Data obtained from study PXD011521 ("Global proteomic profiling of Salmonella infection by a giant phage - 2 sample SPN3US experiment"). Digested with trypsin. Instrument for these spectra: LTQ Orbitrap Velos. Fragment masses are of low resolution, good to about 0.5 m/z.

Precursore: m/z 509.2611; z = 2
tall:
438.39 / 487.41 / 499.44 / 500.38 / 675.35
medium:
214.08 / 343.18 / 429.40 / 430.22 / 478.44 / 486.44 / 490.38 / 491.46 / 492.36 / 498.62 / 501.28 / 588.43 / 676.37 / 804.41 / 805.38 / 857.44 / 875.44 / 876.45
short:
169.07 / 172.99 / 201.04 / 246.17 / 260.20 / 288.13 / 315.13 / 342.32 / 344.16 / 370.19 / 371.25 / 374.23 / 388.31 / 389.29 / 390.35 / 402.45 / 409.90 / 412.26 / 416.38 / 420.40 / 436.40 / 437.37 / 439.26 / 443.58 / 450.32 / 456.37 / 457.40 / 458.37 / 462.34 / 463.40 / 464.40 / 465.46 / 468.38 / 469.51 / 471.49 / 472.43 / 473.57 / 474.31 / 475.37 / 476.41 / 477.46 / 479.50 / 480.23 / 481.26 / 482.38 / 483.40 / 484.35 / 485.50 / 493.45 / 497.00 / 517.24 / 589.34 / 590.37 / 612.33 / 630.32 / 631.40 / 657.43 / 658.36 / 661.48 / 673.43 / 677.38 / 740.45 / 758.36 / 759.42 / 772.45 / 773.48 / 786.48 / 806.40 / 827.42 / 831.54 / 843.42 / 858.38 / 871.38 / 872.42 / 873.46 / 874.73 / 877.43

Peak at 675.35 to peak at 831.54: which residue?
The two peaks differ by 156.19; this matches arginine (R), residue mass 156.10.

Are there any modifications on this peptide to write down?
Modifications to report: none.

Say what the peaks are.
246.17 -> y2 | 501.28 -> y5 | 675.35 -> y7 | 831.54 -> y8 | 517.24 -> b4 | 772.45 -> b7 | 843.42 -> b8 | 343.18 -> y3 or b2 | 430.22 -> b3 or y4 | 588.43 -> y6 or b5 | 500.38 -> parent-H2O²⁺ | 676.37 -> y7 isotope

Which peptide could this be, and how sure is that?
WRSSASPAR (secure)

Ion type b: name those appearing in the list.
b4, b7 and b8.

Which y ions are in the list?
y2, y5, y7 and y8.

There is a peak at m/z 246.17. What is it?
Assignment for m/z 246.17: y2, i.e. the last 2 residues (AR), charge 1+.